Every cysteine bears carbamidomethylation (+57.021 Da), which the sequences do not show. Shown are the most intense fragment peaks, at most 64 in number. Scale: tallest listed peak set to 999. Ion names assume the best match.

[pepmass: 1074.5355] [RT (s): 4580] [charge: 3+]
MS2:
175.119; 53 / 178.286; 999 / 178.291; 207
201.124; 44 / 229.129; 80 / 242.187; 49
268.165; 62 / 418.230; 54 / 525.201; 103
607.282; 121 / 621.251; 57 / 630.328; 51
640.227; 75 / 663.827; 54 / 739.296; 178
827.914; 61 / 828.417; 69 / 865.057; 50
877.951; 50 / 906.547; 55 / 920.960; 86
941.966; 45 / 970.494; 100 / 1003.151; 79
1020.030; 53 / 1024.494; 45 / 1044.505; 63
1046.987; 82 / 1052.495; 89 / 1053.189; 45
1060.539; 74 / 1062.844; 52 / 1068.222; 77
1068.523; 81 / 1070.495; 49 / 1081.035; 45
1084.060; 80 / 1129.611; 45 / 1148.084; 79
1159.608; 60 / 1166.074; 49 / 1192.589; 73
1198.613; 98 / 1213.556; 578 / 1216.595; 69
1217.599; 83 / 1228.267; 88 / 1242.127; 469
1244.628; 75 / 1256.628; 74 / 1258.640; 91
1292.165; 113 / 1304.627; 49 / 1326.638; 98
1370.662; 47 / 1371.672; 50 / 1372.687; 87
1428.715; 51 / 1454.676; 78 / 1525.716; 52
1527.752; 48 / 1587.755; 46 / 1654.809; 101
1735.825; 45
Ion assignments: {"175.119": "y1 +R", "1213.556": "y10", "607.282": "y10^2", "1326.638": "y11 +I", "663.827": "y11^2", "1654.809": "y15", "827.914": "y15^2", "920.960": "y17^2 +SV", "970.494": "y18^2 +V", "1020.030": "y19^2 +V", "1084.060": "y20^2 +Q", "1148.084": "y21^2 +Q", "1198.613": "y22^2 +T", "1242.127": "y23^2 +S", "1003.151": "y27^3", "525.201": "b4", "640.227": "b5 +D", "739.296": "b6 +V", "1053.189": "p-CH4SO^3", "1068.523": "p-H2O^3", "828.417": "y15^2+i"}
First choice: VDYM(ox)DVSTQQVVSVGASLIPFLEHDDANR [probable, 90%]
Formula: C139H217N37O49S; Theoretical neutral mass: 3220.5347 Da; Intensity explained: 42%; Bonds covered: 14 of 28; Specificity: one end was not made by the enzyme

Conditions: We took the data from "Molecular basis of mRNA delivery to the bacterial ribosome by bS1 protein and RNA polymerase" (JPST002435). The sample comes from Escherichia coli. Conditions of this sample: fraction: peptide SEC fraction 6. The proteins underwent trypsin digestion. Spectra were acquired by HCD fragmentation; the instrument was Orbitrap Fusion Lumos.